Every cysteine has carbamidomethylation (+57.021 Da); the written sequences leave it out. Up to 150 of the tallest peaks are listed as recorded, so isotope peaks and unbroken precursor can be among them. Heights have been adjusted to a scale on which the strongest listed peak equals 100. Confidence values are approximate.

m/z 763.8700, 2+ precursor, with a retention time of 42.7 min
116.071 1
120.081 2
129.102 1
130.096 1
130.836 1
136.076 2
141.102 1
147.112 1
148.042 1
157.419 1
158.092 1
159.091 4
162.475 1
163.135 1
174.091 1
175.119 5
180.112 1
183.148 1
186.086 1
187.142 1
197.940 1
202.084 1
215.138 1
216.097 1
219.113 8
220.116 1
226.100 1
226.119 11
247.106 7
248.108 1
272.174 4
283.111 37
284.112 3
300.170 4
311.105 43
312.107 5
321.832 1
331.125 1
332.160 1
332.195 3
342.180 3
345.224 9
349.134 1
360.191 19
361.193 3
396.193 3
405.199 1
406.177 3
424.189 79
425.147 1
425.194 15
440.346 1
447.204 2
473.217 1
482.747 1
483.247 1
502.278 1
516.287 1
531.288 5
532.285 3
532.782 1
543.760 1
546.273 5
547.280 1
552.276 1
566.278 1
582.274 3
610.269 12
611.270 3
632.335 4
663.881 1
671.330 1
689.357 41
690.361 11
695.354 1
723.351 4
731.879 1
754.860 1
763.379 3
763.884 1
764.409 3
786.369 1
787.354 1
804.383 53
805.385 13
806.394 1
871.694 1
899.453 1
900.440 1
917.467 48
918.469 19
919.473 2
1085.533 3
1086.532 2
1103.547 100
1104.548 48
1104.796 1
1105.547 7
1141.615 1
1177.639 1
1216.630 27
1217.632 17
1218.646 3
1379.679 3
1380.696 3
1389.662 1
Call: M[+15.9949]YIWIDGTGEGLR
Match confidence: confident, 99%
Monoisotopic mass: 1525.7235 Da | Intensity explained: 89% | Protein: Glutamine synthetase (GLUL, P15104) | Residues: 29-41 | Order taken from the database: M1-Y2, G9-E10, G11-L12
Annotation:
175.119  y1
345.224  y3
531.288  y5
632.335  y6
689.357  y7
804.383  y8
917.467  y9
1103.547  y10
552.276  y10^2
1216.630  y11
311.105  b2
424.189  b3
610.269  b4
723.351  b5
158.092  y1-NH3
786.369  y8-H2O
787.354  y8-NH3
899.453  y9-H2O
900.440  y9-NH3
1085.533  y10-H2O
543.760  y10-NH3^2
247.106  b2-CH4SO
360.191  b3-CH4SO
406.177  b3-H2O
546.273  b4-CH4SO
283.111  a2
396.193  a3
582.274  a4
695.354  a5
754.860  precursor-H2O^2
216.097  int. GTG
272.174  int. IW-CO
300.170  int. IW
331.125  int. DGTG
136.076  imm Y
159.091  imm W
248.108  b2-CH4SO iso1
284.112  a2 iso1
312.107  b2 iso1
361.193  b3-CH4SO iso1
425.194  b3 iso1
547.280  b4-CH4SO iso1
611.270  b4 iso1
690.361  y7 iso1
805.385  y8 iso1
806.394  y8 iso2
918.469  y9 iso1
919.473  y9 iso2
1086.532  y10-H2O iso1
1104.548  y10 iso1
1105.547  y10 iso2
1217.632  y11 iso1

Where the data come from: Species sampled: Homo sapiens. Fragmented using HCD.